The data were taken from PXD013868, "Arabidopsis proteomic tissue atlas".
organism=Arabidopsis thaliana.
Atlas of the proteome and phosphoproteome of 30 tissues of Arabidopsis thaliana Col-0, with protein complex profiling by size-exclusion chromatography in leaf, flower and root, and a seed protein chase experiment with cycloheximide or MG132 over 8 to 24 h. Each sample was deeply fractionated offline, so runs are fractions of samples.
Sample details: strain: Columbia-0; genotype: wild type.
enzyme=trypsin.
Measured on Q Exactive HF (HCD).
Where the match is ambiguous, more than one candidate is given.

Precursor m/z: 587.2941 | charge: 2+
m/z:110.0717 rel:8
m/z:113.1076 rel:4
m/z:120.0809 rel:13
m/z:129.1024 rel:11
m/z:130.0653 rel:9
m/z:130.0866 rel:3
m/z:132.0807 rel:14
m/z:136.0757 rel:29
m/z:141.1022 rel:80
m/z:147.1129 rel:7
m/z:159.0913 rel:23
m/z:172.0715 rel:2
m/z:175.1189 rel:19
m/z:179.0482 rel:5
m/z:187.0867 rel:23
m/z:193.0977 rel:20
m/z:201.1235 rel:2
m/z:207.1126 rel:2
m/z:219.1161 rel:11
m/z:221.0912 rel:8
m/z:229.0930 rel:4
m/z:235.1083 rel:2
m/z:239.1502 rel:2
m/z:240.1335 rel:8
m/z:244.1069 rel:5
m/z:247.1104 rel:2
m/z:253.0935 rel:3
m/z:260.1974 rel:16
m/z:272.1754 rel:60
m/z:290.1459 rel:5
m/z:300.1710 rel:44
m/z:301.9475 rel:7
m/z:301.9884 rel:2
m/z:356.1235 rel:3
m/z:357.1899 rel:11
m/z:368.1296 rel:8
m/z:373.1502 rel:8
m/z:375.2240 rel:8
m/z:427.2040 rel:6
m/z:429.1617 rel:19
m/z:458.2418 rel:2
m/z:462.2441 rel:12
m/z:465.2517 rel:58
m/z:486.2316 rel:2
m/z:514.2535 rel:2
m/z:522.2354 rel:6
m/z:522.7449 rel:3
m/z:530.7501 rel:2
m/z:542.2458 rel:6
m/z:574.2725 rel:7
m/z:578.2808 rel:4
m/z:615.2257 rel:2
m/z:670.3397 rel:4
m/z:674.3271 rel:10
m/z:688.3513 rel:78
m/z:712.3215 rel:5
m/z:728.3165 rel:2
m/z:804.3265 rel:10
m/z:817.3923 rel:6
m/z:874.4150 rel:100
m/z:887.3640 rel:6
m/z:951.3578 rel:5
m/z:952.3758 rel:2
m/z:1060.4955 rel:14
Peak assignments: y1-H2O at 129.1024, y1-NH3 at 130.0866, y1 at 147.1129, immonium W at 159.0913, internal-WG at 244.1069, y2 at 260.1974, a2 at 272.1754, b2 at 300.1710, b3 at 357.1899, internal-WGE at 373.1502, y3 at 375.2240, internal-PSED at 429.1617, a4 at 458.2418, b4 at 486.2316, y9-NH3^2 at 522.2354, y9^2 at 530.7501, internal-PSEDL at 542.2458, y5-NH3 at 574.2725, y6-H2O at 670.3397, y6 at 688.3513, y7 at 817.3923, y8 at 874.4150, y9 at 1060.4955
Best candidate: LWGEPSEDLK
Posterior probability: 99%
Not ruled out: -
Modified residues: none
Chemical formula: C53H80N12O18
Mass error: +2.0 ppm
Neutral mass: 1172.574 Da
Residues the ladder does not order: P5-E7
Looks chimeric with: GYM[+15.9949]VGNGLM[+15.9949]DDFHDR, 3+, precursor 586.91. Ions: y1 at 175.1189, b2 at 221.0912, y2 at 290.1459, b3 at 368.1296, y3 at 427.2040, y6 at 804.3265, y7 at 951.3578